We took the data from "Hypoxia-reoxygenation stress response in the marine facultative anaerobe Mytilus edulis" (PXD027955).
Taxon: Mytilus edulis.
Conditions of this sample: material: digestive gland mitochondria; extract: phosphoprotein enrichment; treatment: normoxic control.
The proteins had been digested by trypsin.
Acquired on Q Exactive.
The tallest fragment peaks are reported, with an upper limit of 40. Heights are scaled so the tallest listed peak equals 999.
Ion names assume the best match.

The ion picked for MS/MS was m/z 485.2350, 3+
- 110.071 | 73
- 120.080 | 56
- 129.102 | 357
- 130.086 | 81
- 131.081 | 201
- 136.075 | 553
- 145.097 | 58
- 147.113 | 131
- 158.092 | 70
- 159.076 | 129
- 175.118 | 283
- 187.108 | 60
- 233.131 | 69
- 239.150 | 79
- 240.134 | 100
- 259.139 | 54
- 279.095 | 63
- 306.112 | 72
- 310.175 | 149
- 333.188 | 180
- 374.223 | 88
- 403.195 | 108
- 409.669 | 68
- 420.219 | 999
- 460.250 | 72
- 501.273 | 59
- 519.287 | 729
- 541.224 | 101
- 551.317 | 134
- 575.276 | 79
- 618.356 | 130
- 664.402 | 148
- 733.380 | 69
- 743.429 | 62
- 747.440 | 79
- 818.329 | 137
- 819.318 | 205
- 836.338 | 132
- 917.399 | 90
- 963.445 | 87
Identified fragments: b2-H2O++ (120.08) | int(GT-CO) (131.08) | imm(Y) (136.08) | y1-NH3 (158.09) | int(GT) (159.08) | y1 (175.12) | int(VS) (187.11) | b2-H2O (239.15) | b2-NH3 (240.13) | y2-NH3 (259.14) | int(DY) (279.10) | y3 (333.19) | y4-NH3 (403.20) | b7-H2O++ (409.67) | y4 (420.22) | y5-H2O (501.27) | y5 (519.29) | b5-NH3 (541.22) | y6 (618.36) | y7 (733.38) | b7-H2O (818.33) | b7-NH3 (819.32) | b7 (836.34) | b8-H2O (917.40)
Suggested sequence: QKEGDYDVVSGTR
Probability: 99%
Modifications: none
Formula: C60H96N18O24
Theoretical neutral mass: 1452.6845 Da
Matched intensity: 73%
Bond coverage: 6 of 12
Neutral mass: 1452.683 Da